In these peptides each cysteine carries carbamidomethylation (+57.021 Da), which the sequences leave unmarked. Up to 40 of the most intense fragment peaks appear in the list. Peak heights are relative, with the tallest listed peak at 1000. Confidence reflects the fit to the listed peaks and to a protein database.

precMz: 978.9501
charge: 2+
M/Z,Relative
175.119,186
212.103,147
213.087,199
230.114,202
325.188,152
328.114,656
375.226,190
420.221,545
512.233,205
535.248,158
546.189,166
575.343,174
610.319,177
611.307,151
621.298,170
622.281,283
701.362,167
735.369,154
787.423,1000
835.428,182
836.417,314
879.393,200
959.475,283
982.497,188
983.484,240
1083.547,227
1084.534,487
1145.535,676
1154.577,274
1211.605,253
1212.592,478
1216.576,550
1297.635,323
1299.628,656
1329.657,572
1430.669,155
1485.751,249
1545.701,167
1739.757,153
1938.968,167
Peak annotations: 175.119 -> y_1, 420.221 -> y_4, 621.298 -> y_6, 835.428 -> y_8, 982.497 -> y_9, 1083.547 -> y_10, 1154.577 -> y_11, 1211.605 -> y_12, 1739.757 -> y_17-NH3
Proposed peptide: ISPDDMSGATFTISNTGSR - 90%
Mods: none | Calculated monoisotopic mass: 1955.8895 Da | Error: -2.0 ppm | Explained intensity: 18% | Backbone bonds with an ion: 8 of 18 | From protein: Dihydrolipoamide acetyltransferase component of pyruvate dehydrogenase complex (dlaT, A0ABY3Z7Y8) | Residues: 509-527 | Measured neutral mass: 1955.886 Da | Order taken from the database: I1-S7, T12-I13, S14-N15, T16-S18

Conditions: Species of origin: Streptomyces rimosus subsp. rimosus. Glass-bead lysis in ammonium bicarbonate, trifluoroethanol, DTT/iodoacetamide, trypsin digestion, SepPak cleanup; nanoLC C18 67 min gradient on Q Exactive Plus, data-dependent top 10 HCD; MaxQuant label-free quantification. Experimental condition: material: cells. Protease used: trypsin. Fragment peaks have been charge-reduced to 1+ wherever their charge could be determined.